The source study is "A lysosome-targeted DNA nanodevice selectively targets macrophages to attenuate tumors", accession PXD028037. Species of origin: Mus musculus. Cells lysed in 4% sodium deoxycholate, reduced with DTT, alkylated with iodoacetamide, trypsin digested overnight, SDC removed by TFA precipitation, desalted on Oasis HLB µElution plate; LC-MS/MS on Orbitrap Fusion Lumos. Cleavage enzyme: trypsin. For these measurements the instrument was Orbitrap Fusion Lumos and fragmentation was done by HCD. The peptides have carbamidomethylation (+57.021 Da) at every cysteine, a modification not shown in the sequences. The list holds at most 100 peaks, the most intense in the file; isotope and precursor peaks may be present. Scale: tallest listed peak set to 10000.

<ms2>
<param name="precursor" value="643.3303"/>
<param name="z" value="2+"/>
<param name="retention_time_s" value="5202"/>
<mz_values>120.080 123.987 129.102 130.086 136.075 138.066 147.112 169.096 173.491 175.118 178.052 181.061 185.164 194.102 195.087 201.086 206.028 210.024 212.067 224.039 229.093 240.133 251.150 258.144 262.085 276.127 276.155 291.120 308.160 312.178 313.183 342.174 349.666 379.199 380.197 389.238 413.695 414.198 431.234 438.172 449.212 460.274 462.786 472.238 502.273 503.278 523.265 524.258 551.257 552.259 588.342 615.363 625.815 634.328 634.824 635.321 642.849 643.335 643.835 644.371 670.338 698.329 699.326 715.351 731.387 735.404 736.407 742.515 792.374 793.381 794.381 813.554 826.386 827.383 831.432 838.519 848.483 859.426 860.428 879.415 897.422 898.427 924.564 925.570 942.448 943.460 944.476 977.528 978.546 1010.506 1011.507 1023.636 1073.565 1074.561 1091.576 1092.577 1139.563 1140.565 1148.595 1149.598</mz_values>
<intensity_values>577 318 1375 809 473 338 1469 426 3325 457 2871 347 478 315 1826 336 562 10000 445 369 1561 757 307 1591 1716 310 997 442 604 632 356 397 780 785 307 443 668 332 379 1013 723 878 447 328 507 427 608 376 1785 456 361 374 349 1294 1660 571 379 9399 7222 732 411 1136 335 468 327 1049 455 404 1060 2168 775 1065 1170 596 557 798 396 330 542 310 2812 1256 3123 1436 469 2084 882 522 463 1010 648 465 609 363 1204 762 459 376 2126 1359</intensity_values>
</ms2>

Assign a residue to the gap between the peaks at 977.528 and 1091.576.
The residue mass of asparagine (N) is 114.043, which matches the gap of 114.048.

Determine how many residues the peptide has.
The peptide is 11 residues long.

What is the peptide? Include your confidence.
#1 HGNEIFQALEK (prob. 99%)

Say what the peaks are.
147.112: y1
276.155: y2
389.238: y3
460.274: y4
588.342: y5
735.404: y6
848.483: y7
977.528: y8
1091.576: y9
1148.595: y10
195.087: b2
438.172: b4
551.257: b5
276.127: b5 2+
698.329: b6
349.666: b6 2+
826.386: b7
413.695: b7 2+
897.422: b8
449.212: b8 2+
1010.506: b9
1139.563: b10
129.102: y1-H2O
130.086: y1-NH3
258.144: y2-H2O
1073.565: y9-H2O
291.120: b3-H2O
879.415: b8-H2O
523.265: a5
634.328: precursor-H2O 2+
634.824: precursor-NH3 2+
414.198: int GNEI
120.080: Imm-F
552.259: b5 isotope
635.321: precursor-NH3 2+ isotope
699.326: b6 isotope
736.407: y6 isotope
827.383: b7 isotope
898.427: b8 isotope
1011.507: b9 isotope
1074.561: y9-H2O isotope
1092.577: y9 isotope
1140.565: b10 isotope
1149.598: y10 isotope

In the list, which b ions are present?
b2, b4, b5, b6, b7, b8, b9 and b10.